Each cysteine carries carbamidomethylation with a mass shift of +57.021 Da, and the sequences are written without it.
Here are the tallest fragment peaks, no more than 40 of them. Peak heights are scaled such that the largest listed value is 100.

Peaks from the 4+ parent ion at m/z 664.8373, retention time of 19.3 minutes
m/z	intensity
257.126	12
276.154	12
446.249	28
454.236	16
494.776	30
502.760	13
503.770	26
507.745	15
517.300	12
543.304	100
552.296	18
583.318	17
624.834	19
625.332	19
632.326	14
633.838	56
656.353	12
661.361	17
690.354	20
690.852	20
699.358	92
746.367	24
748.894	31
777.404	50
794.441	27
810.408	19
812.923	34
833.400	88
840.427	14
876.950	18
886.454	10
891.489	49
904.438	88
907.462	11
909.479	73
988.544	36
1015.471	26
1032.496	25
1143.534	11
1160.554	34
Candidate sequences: {"KVKPGNPLDTDTMVGAQASNDQLEK": "99%"}
Modified residues: none
Formula: C111H186N32O41S
Calculated mass: 2655.3174 Da
Intensity explained: 59%
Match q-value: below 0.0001
Order taken from the database: K1-D11, Q22-L23, E24-K25
Explained peaks:
257.126	12	internal GAQ
276.154	12	y2
446.249	28	?
454.236	16	?
494.776	30	?
502.760	13	?
503.770	26	?
507.745	15	y9-H2O 2+
517.300	12	y4
543.304	100	?
552.296	18	?
583.318	17	b11 2+
624.834	19	b12-H2O 2+
625.332	19	b12-H2O 2+ isotope
632.326	14	y5
633.838	56	b12 2+
656.353	12	?
661.361	17	?
690.354	20	b13-H2O 2+
690.852	20	b13-NH3 2+
699.358	92	b13 2+
746.367	24	y6
748.894	31	b14 2+
777.404	50	b15 2+
794.441	27	?
810.408	19	?
812.923	34	b16 2+
833.400	88	y7
840.427	14	?
876.950	18	b17 2+
886.454	10	?
891.489	49	?
904.438	88	y8
907.462	11	?
909.479	73	?
988.544	36	?
1015.471	26	y9-NH3
1032.496	25	y9
1143.534	11	y11-NH3
1160.554	34	y11
Looks chimeric with: KHASLTGDVPPPPAAPPDVK (3+, m/z 665.36): y8 794.441, b8 810.408, y9 891.489, b9 909.479, y10 988.544

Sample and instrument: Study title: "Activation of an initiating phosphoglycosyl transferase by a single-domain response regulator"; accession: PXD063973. Origin (species): Myxococcus xanthus DK 1622. Experimental condition: strain: DK1622 background; material: cells. The protease used was trypsin. Peptides were fragmented with HCD and the spectra were recorded on Orbitrap Exploris 480.